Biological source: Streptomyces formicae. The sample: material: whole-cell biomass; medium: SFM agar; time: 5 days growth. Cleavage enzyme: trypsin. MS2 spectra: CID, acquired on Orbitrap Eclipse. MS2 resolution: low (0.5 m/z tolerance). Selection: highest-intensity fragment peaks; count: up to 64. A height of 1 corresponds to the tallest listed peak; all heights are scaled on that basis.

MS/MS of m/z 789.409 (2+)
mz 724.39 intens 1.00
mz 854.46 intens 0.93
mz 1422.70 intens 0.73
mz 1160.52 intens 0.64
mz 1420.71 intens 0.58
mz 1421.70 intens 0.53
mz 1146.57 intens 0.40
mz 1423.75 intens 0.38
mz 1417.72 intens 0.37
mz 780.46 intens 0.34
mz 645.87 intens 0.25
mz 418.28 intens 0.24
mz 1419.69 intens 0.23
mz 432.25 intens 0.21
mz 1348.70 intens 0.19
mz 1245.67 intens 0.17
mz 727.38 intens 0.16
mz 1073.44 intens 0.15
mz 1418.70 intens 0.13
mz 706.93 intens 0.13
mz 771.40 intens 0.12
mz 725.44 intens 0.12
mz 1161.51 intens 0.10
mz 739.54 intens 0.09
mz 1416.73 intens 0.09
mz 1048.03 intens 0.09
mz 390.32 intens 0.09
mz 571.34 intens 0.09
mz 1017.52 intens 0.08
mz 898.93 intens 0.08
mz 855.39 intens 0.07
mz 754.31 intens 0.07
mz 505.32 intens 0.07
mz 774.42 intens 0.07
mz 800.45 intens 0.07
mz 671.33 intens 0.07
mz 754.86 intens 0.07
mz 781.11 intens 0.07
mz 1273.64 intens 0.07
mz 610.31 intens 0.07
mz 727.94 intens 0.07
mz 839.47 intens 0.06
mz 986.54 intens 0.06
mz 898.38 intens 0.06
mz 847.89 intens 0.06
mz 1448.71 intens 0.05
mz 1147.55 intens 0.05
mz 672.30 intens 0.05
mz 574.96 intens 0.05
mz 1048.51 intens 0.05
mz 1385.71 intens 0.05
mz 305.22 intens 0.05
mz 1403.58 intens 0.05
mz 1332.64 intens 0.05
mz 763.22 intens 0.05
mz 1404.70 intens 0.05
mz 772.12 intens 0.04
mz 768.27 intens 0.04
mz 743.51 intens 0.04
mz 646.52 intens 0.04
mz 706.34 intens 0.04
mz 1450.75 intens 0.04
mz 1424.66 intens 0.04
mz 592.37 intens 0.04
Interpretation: (tmtpro)-LSSFDYEVSAR, probability 99%
Modifications: a TMTpro tag on the N-terminus
Formula: C64[13C]7H109N15[15N]2O23
Calculated mass: 1576.8058 Da
Bond coverage: 10 of 10
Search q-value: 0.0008
Source protein: Beta sliding clamp (KY5_4063, A0A291QBJ8)
Organism: Streptomyces formicae
Peptide ends: one end was not made by the enzyme
Identified fragments: a1 390.32; b1 418.28; y4 432.25; b2 505.32; b3 592.37; y6-H2O 706.34; y6 724.39; y6 isotope 725.44; b4 739.54; precursor-H2O(2+) 780.46; y7 839.47; b5 854.46; b5 isotope 855.39; y8 986.54; b6 1017.52; y9 1073.44; b7 1146.57; b7 isotope 1147.55; y10 1160.52; y10 isotope 1161.51; b8 1245.67; b9 1332.64; b10-H2O 1385.71; b10 1403.58; b10 isotope 1404.70